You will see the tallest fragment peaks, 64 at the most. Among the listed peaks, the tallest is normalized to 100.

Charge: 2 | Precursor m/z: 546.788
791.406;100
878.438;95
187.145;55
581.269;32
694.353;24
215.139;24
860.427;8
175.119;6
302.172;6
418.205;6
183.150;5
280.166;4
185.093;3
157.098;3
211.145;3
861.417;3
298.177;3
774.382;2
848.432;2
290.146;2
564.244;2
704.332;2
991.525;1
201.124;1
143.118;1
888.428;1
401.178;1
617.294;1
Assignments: 175.119 [y1], 290.146 [y2], 418.205 [y3], 581.269 [y4], 694.353 [y5], 791.406 [y6], 878.438 [y7], 991.525 [y8], 215.139 [b2], 302.172 [b3], 401.178 [y3-NH3], 564.244 [y4-NH3], 774.382 [y6-NH3], 860.427 [y7-H2O], 861.417 [y7-NH3], 187.145 [a2], 157.098 [int(SP-CO)], 183.150 [int(PL-CO)], 185.093 [int(SP)], 201.124 [int(LS)], 211.145 [int(PL)], 280.166 [int(LSP-H2O)], 298.177 [int(LSP)], 617.294 [int(PLYQD)]
Call: TLSPLYQDR, 99%
Molecular formula: C48H77N13O16 | Intensity explained: 98% | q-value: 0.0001 | Organism: Trichoplusia ni | Stretches of unproven order: none

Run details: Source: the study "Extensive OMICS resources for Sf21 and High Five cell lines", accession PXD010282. Species listed for the study: Spodoptera frugiperda and Trichoplusia ni. Sample conditions: strain: High Five; material: cells; extract: tryptic peptides, high pH reversed-phase prefractionated; method: MaxQuant Andromeda peak list, HCD FTMS. Cleaved with trypsin. Note that fragments of known charge are reported as if singly charged.